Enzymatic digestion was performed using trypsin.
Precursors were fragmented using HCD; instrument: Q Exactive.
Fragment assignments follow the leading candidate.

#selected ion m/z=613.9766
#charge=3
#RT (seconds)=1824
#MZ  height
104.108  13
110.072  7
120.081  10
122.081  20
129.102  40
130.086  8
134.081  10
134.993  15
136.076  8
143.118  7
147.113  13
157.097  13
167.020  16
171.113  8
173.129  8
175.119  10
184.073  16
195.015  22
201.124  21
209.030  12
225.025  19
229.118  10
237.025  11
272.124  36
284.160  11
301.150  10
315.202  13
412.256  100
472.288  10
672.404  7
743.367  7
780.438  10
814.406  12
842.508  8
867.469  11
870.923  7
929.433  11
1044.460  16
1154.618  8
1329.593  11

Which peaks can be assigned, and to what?
y(1) +K at 147.113, y(3) +PA at 315.202, y(4) +P at 412.256, y(7) +PRD at 780.438, y(8) +S at 867.469, y(11) +SSL at 1154.618, y(17)^2 at 870.923, b(2) +VG at 157.097, b(3) +D at 272.124, y(1)-17 at 130.086, y(2)-17 at 201.124, a(2) at 129.102, int DL at 229.118

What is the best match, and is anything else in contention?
{"VGDLDDASSLSPRDPPAK": 0.99}

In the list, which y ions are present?
y1, y3, y4, y7, y8, y11 and y17.

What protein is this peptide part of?
Receptor protein-tyrosine kinase (A0A1I8GUD0), residues 1016 to 1033 (shared; other genes: 3).

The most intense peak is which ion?
The peak at m/z 412.256 is the ion y(4), which here means the last 4 residues (PPAK), charge 1+.